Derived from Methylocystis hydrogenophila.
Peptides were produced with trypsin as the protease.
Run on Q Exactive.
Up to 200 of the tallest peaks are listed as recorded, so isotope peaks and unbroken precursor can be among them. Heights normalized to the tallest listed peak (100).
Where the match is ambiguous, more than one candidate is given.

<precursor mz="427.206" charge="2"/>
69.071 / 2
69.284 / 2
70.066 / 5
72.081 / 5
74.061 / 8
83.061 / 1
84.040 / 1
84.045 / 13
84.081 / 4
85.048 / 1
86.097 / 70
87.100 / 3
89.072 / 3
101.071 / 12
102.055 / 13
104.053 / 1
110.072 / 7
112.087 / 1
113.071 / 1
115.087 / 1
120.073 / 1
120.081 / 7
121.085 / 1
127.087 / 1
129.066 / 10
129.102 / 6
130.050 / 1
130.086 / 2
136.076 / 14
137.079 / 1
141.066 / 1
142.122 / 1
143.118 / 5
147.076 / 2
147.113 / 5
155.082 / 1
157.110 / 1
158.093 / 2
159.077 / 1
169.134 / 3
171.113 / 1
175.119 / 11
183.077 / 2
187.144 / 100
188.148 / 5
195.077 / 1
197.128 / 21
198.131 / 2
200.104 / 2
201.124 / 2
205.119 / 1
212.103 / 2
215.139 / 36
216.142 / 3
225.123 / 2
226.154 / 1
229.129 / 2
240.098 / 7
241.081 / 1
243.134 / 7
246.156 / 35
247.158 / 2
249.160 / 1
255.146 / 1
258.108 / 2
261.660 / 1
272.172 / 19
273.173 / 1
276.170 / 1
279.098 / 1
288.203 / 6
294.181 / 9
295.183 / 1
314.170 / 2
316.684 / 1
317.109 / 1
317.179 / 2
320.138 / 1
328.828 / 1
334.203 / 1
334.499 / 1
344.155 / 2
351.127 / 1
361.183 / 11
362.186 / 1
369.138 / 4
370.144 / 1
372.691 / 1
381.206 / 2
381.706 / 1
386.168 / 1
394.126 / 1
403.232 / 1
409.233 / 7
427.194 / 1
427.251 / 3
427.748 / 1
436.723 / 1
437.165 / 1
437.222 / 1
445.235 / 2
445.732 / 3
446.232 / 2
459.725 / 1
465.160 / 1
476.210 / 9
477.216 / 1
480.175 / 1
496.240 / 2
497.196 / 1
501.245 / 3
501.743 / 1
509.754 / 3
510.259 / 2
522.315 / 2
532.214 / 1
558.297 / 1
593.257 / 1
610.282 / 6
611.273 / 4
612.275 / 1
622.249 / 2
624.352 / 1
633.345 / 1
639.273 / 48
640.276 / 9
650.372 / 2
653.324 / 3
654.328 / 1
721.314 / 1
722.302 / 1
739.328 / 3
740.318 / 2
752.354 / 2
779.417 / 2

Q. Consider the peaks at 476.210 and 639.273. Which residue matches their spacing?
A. The interval measures 163.063 and matches tyrosine (Y), residue mass 163.063.

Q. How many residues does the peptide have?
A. It has 7 residues.

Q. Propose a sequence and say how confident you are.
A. TLYDDAR
Confidence in the match: very high
Runners-up: none found

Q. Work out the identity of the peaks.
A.
74.061	a1
86.097	immonium L/I
87.100	immonium L/I isotope
112.087	immonium R-NH3
136.076	immonium Y
137.079	immonium Y isotope
157.110	y1-H2O
158.093	y1-NH3
175.119	y1
187.144	a2
188.148	a2 isotope
197.128	b2-H2O
198.131	b2-H2O isotope
215.139	b2
216.142	b2 isotope
229.129	y2-NH3
246.156	y2
247.158	y2 isotope
279.098	int YD
320.138	y5++
344.155	y3-NH3
361.183	y3
362.186	y3 isotope
394.126	int YDD
465.160	int YDDA
476.210	y4
477.216	y4 isotope
622.249	y5-NH3
639.273	y5
640.276	y5 isotope
752.354	y6

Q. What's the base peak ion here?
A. The signal at m/z 187.144 is annotated a2: the first 2 residues (TL), charge 1+, minus CO.

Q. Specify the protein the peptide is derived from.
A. Methionine synthase (metH, A0ABX6EIT0, Methylocystis rosea), residues 981 to 987 (shared; other genes: 1).

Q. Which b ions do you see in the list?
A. b2.